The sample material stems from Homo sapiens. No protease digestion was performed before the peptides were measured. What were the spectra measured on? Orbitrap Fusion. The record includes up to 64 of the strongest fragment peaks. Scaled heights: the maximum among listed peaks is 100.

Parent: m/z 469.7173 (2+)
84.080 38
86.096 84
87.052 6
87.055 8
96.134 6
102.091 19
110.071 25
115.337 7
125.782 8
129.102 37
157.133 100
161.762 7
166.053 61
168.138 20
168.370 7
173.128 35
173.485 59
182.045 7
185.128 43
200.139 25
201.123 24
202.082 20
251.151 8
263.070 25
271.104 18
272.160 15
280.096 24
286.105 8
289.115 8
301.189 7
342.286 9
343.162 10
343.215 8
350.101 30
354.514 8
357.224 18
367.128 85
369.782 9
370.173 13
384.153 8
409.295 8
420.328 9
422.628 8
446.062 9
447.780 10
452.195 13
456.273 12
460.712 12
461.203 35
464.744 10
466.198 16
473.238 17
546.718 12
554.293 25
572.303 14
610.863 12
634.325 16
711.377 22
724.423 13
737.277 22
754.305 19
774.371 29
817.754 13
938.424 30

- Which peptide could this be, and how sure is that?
  ALSNSVSNM[Oxidation] (99%)

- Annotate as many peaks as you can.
  86.096 [immonium L/I], 87.055 [immonium N], 157.133 [a2], 166.053 [y1], 173.128 [internal LS-CO], 185.128 [b2], 201.123 [internal LS], 202.082 [internal SN], 263.070 [y2-NH3], 271.104 [internal SNS-H2O], 272.160 [b3], 280.096 [y2], 289.115 [internal SNS], 350.101 [y3-NH3], 367.128 [y3], 460.712 [precursor-H2O++], 461.203 [precursor-NH3++], 466.198 [y4], 473.238 [b5], 554.293 [b6-H2O], 572.303 [b6], 737.277 [y7-NH3], 754.305 [y7], 938.424 [precursor]